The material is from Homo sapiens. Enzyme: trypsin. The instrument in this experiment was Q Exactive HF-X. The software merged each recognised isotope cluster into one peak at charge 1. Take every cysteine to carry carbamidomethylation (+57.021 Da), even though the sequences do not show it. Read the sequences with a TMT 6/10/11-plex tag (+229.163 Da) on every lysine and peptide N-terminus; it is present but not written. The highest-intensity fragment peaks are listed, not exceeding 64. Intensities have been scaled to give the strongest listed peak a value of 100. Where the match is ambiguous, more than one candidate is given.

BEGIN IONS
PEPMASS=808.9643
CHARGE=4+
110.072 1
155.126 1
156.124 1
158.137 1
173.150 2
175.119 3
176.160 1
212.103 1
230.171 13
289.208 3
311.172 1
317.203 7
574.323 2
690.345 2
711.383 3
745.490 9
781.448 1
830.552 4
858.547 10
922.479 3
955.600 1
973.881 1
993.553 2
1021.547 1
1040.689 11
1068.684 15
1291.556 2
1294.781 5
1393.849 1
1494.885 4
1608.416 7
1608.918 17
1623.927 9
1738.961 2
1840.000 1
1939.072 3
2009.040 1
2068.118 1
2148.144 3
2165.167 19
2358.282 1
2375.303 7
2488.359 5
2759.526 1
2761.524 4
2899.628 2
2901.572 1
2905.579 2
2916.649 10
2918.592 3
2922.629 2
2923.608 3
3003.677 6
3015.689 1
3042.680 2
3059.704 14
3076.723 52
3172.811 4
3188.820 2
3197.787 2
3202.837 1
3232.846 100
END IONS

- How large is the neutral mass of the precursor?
  Using (m/z − 1.00728) × 4, the mass is 3231.828 Da.

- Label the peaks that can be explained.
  {"175.119": "y1 +R", "745.490": "y4 +VKN", "1623.927": "y9", "1840.000": "y11 +TD", "1939.072": "y12 +V", "2068.118": "y13 +E", "2165.167": "y14 +P", "2375.303": "y16 +PL", "2916.649": "y19 +PSK", "317.203": "b1 +S", "858.547": "b4 +PSK", "955.600": "b5 +P", "1068.684": "b6 +L", "1294.781": "b8 +PE", "1393.849": "b9 +V", "1494.885": "b10 +T", "1738.961": "b12 +DE", "2488.359": "b16", "2148.144": "y14-NH3", "2358.282": "y16-NH3", "2899.628": "y19-NH3", "289.208": "a1", "830.552": "a4", "1040.689": "a6", "3232.846": "precursor", "230.171": "intact tag"}

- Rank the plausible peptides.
  SPSKPLPEVTDEYKNDVKNR (0.99)

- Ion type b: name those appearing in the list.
  b1, b4, b5, b6, b8, b9, b10, b12 and b16.

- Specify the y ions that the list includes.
  y1, y4, y9, y11, y12, y13, y14, y16 and y19.

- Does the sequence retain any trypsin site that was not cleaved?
  2 missed, following K14 and K18.